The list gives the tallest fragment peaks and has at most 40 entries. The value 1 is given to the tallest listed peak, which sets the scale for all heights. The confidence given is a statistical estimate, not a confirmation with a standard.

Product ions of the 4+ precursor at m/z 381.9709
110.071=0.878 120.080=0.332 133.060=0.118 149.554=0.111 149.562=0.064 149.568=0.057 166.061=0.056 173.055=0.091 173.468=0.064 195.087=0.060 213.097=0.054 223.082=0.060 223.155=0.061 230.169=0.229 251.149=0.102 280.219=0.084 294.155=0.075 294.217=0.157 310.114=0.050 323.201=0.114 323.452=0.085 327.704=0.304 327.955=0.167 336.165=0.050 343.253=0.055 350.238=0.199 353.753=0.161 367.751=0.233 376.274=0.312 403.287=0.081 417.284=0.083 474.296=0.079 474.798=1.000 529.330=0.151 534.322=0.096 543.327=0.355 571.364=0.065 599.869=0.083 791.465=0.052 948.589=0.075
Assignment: (tmt)-K(tmt)FVDHLHGN - secure
Modified residues: a TMT 6/10/11-plex tag on the N-terminus and a TMT 6/10/11-plex tag on K1; Calculated monoisotopic mass: 1523.8614 Da; Mass error: -4.5 ppm; Share of listed intensity explained: 62%; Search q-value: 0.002; Source protein: Probable alpha/beta-glucosidase agdC (CTHT_0050770, G0SD45); Protein positions: 345-353; Species: Chaetomium thermophilum
Fragment annotation: 110.071 is immonium H, 120.080 is immonium F, 133.060 is y1, 173.055 is y2-NH3, 195.087 is int. HG, 223.155 is int. HL-CO, 230.169 is intact tag, 251.149 is int. HL, 294.217 is b1²⁺, 310.114 is y3-NH3, 367.751 is b2²⁺, 417.284 is b3²⁺, 474.798 is b4²⁺, 534.322 is b5-H2O²⁺, 543.327 is b5²⁺, 599.869 is b6²⁺, 948.589 is b4

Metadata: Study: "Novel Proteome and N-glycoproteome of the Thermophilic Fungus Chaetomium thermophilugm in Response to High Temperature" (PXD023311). The sample comes from Thermochaetoides thermophila. Sample details: strain: CGMCC 3.17990; material: mycelium; medium: CCM medium; time: 3 days growth; temperature: 30, 50 and 55 °C mixed in one TMT set; fraction: 12. Protease for the digest: trypsin. The instrument in this experiment was Q Exactive Plus; ions were fragmented by HCD.